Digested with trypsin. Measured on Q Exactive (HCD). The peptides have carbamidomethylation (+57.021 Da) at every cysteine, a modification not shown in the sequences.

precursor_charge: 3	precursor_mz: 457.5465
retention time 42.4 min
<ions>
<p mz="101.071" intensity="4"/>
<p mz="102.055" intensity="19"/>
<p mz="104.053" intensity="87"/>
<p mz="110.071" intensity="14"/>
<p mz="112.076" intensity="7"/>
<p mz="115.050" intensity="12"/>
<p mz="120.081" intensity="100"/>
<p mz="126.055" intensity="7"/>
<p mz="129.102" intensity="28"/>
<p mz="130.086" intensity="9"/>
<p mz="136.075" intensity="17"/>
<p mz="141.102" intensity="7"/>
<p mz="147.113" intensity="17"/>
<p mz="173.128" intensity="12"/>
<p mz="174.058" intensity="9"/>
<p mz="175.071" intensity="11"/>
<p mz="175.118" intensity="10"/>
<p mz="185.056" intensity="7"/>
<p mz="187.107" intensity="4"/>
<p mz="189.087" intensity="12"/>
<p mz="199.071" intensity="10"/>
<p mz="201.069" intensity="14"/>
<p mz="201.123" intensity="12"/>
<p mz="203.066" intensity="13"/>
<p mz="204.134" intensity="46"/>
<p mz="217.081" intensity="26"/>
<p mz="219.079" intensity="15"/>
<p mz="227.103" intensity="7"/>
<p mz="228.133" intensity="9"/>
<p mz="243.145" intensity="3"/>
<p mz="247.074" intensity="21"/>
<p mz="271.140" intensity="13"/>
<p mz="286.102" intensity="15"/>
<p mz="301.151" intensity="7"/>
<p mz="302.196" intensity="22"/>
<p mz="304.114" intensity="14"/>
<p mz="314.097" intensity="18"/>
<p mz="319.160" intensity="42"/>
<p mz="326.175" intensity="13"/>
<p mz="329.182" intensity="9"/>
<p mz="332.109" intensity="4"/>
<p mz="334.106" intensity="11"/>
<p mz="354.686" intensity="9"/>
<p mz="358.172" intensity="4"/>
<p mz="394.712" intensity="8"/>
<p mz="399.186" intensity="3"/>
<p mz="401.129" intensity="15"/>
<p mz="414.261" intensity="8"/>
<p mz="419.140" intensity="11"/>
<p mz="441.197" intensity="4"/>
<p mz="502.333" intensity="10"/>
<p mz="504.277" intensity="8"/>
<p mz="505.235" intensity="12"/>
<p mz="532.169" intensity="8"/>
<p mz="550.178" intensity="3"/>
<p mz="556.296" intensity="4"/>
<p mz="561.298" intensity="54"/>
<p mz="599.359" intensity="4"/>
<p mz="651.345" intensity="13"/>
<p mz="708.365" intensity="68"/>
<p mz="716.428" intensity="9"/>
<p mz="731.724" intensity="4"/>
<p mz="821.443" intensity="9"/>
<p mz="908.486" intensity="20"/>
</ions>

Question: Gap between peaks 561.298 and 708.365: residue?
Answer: For a gap of 147.067, the match is phenylalanine (F), with residue mass 147.068.

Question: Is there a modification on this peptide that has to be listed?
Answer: Yes, modified as follows: a diglycine remnant of ubiquitin on K8.

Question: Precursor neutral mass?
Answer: Taking the proton mass 1.00728 off the m/z and then multiplying by 3 gives 1369.618 Da.

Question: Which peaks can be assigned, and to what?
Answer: 102.055 [E immonium]; 104.053 [M immonium]; 120.081 [F immonium]; 129.102 [y1-H2O]; 130.086 [y1-NH3]; 147.113 [y1]; 173.128 [int. SL-CO]; 175.071 [int. DS-CO]; 185.056 [int. DS-H2O]; 187.107 [y2-NH3]; 189.087 [int. SE-CO]; 199.071 [int. SE-H2O]; 201.123 [int. SL]; 203.066 [int. DS]; 204.134 [y2]; 217.081 [int. SE]; 219.079 [a2]; 247.074 [b2]; 286.102 [int. SES-H2O]; 301.151 [y3-H2O]; 304.114 [int. SES]; 314.097 [int. DSE-H2O]; 319.160 [y3]; 332.109 [int. DSE]; 334.106 [b3]; 354.686 [y5 2+]; 358.172 [int. K(gg)D]; 419.140 [int. DSES]; 505.235 [int. FK(gg)D]; 532.169 [b5-H2O]; 550.178 [b5]; 561.298 [y4]; 708.365 [y5]; 821.443 [y6]; 908.486 [y7]

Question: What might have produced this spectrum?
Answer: MDSESLFK(gg)DGK (secure)

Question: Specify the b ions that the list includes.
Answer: b2, b3 and b5.

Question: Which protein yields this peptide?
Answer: Mannose-1-phosphate guanylyltransferase regulatory subunit alpha (Gmppa, Q922H4), residues 369 to 379.

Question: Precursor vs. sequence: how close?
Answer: The calculated m/z is 457.5467, so the error is -0.5 ppm.

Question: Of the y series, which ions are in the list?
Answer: y1, y2, y3, y4, y5, y6 and y7.